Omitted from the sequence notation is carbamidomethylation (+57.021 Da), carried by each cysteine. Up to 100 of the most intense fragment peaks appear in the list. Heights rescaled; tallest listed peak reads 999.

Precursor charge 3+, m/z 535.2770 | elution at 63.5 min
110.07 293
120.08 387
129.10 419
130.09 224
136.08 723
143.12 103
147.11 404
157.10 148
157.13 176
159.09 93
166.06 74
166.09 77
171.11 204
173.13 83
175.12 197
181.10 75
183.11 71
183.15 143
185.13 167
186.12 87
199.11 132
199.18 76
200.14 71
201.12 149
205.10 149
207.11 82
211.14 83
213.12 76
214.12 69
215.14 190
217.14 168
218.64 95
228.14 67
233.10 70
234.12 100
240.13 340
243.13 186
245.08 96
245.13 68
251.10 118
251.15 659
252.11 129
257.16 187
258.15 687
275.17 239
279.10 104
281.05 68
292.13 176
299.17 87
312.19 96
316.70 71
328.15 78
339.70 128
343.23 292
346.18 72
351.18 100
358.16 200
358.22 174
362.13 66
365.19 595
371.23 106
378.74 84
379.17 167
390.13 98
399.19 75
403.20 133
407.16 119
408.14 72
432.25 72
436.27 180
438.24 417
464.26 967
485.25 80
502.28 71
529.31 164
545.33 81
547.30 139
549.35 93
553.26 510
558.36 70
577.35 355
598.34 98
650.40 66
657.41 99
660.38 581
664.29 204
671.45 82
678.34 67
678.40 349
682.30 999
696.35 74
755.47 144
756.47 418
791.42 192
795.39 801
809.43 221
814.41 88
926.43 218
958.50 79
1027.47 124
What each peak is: {"y1 +K": 147.11, "y2 +Q": 275.17, "y3 +Y": 438.24, "y4 +D": 553.26, "y5 +E": 682.30, "y6 +L": 795.39, "y7 +M": 926.43, "y8 +T": 1027.47, "b2 +LH": 251.15, "b3 +N": 365.19, "b4 +V": 464.26, "b5 +L": 577.35, "b6 +T": 678.40, "b6++": 339.70, "b7 +M": 809.43, "y1-H2O": 129.10, "y1-NH3": 130.09, "y2-H2O": 257.16, "y2-NH3": 258.15, "y5-H2O": 664.29, "b6-H2O": 660.38, "b7-H2O": 791.42, "a4": 436.27, "a5": 549.35, "a6": 650.40, "int(NV-CO)": 186.12, "int(TM-CO)": 205.10, "int(NV)": 214.12, "int(LT)": 215.14, "int(ML-CO)": 217.14, "int(TM)": 233.10, "int(LE)": 243.13, "int(ED)": 245.08, "int(ML)": 245.13, "int(DY-CO)": 251.10, "int(HN)": 252.11, "int(DY)": 279.10, "int(YQ)": 292.13, "int(LTM)": 346.18, "int(HNV)": 351.18, "int(LED)": 358.16, "int(EDY-H2O)": 390.13, "int(DYQ)": 407.16, "int(EDY)": 408.14, "imm H": 110.07, "imm Y": 136.08}
Match: LHNVLTMLEDYQK (0.99)
Mods: none | Elemental formula: C71H114N18O22S | Monoisotopic mass: 1602.8076 Da | Matched intensity: 67% | Protein's organism: Dehalobacter restrictus | Measured neutral mass: 1602.809 Da | Residues whose order the peaks leave open: L1-H2

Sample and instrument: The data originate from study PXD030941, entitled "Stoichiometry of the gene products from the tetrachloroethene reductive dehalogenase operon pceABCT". Material from Dehalobacter restrictus was analysed. Digestion enzyme: trypsin. Spectra were recorded on Orbitrap Exploris 480 using HCD fragmentation.